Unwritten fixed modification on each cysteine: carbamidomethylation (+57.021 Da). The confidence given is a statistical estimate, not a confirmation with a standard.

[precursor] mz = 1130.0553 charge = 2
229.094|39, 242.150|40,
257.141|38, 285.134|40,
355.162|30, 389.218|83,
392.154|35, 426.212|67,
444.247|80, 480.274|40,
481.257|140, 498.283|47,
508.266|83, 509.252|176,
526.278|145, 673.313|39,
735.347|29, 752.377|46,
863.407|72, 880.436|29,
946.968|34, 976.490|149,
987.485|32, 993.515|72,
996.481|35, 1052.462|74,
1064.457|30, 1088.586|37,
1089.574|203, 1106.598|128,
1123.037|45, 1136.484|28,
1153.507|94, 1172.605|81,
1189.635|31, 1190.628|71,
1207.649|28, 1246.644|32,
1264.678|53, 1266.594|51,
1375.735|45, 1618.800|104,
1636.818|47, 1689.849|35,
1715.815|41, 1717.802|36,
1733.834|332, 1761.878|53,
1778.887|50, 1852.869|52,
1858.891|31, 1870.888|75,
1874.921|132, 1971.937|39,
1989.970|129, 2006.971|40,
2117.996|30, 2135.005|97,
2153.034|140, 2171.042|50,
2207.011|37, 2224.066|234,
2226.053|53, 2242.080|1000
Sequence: QLFHPEQLITGKEDAANNYA 0.99
Mods: none
Error: -0.3 ppm
Matched intensity: 60%
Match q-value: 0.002
Observed mass: 2258.096 Da
Cleavage: one end was not made by the enzyme
Order taken from the database: Q1-L2, P5-E6, K12-D14, Y19-A20
Interpreted peaks: internal NN 229.094; b2+ 242.150; internal FH-CO 257.141; internal FH 285.134; internal PEQ 355.162; b3+ 389.218; internal NNY 392.154; a4+ 498.283; b4-H2O+ 508.266; b4-NH3+ 509.252; b4+ 526.278; b6-NH3+ 735.347; b6+ 752.377; b7-NH3+ 863.407; b7+ 880.436; b17++ 946.968; b8-NH3+ 976.490; b8+ 993.515; y10+ 1052.462; b9-H2O+ 1088.586; b9-NH3+ 1089.574; b9+ 1106.598; y11-NH3+ 1136.484; y11+ 1153.507; b10-H2O+ 1189.635; b10-NH3+ 1190.628; b10+ 1207.649; b11-H2O+ 1246.644; b11+ 1264.678; y12+ 1266.594; b12-NH3+ 1375.735; b14-H2O+ 1618.800; b14+ 1636.818; b15-H2O+ 1689.849; y16-H2O+ 1715.815; y16+ 1733.834; b16-NH3+ 1761.878; b16+ 1778.887; y17-H2O+ 1852.869; y17+ 1870.888; b17-H2O+ 1874.921; b18-NH3+ 1989.970; b18+ 2006.971; b19-NH3+ 2153.034

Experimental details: Species: Nematostella vectensis. Digestion protease: trypsin. Acquired on Q Exactive. The peak lists were processed by MaxQuant, which moves fragments of known charge to their 1+ m/z.